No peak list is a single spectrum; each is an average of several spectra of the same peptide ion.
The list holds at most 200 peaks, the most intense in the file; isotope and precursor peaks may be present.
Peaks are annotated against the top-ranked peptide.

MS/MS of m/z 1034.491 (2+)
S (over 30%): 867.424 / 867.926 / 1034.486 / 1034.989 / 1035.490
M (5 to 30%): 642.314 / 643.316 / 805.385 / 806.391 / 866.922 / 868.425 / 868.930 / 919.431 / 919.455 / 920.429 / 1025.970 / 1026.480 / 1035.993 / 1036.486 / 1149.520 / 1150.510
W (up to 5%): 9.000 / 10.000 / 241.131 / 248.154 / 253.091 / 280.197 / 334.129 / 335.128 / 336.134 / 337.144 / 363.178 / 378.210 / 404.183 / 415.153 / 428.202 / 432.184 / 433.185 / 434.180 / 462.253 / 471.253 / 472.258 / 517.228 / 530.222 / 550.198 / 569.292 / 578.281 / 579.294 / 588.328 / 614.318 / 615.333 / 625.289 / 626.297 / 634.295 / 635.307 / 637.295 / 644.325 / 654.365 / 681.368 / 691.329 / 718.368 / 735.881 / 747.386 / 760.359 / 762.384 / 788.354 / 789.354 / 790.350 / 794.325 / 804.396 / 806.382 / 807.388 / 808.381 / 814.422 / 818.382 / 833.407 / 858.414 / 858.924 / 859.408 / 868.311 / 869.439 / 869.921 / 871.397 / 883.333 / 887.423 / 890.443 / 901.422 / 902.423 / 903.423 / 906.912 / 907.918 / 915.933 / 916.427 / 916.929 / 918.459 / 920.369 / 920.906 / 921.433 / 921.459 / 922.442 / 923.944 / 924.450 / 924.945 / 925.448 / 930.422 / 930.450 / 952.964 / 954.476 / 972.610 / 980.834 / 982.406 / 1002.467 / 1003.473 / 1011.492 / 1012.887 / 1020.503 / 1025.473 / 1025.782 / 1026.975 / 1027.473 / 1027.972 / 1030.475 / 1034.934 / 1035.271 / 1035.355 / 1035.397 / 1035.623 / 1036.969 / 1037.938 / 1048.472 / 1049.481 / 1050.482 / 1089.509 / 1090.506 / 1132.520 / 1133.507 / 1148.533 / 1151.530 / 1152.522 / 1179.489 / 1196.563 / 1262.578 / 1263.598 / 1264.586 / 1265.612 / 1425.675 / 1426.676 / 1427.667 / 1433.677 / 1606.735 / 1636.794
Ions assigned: [(248.154, "y2"), (363.178, "y3"), (462.253, "y4"), (634.295, "y6"), (747.386, "y7"), (804.396, "y8"), (919.431, "y9"), (1048.472, "y10"), (1262.578, "y12"), (1425.675, "y13"), (818.382, "y15++"), (866.922, "y16++"), (924.450, "y17++"), (952.964, "y18++"), (433.185, "b4"), (530.222, "b5"), (919.455, "b8"), (1020.503, "b9"), (1149.520, "b10"), (1606.735, "b15"), (1030.475, "y10-H2O"), (858.414, "y16-NH3++"), (915.933, "y17-NH3++"), (415.153, "b4-H2O"), (625.289, "b6-H2O"), (788.354, "b7-H2O"), (901.422, "b8-H2O"), (1002.467, "b9-H2O"), (1003.473, "b9-NH3"), (1132.520, "b10-NH3"), (1025.473, "p-H2O++"), (1025.970, "p-NH3++"), (1034.486, "p++"), (471.253, "PPIY internal"), (588.328, "PIYIT internal"), (626.297, "b6-H2O 13C"), (635.307, "y6 13C"), (789.354, "b7-H2O 13C"), (790.350, "b7-H2O 13C2"), (858.924, "y16-NH3++ 13C"), (902.423, "b8-H2O 13C"), (903.423, "b8-H2O 13C2"), (916.427, "y17-NH3++ 13C"), (916.929, "y17-NH3++ 13C2"), (920.429, "y9 13C"), (921.433, "y9 13C2"), (922.442, "y9 13C3"), (924.945, "y17++ 13C"), (925.448, "y17++ 13C2"), (1026.480, "p-NH3++ 13C"), (1026.975, "p-NH3++ 13C2"), (1027.473, "p-NH3++ 13C3"), (1034.989, "p++ 13C"), (1133.507, "b10-NH3 13C"), (1263.598, "y12 13C"), (1264.586, "y12 13C2")]
Possible identities:
1) YGN[+0.9840]PPIYITEN[+0.9840]GIGDVDTK [0.99]
Theoretical neutral mass: 2066.9684 Da | Intensity explained: 47% | Cleavages seen: 16 of 18

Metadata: Derived from Zea mays. Fragmentation: CID.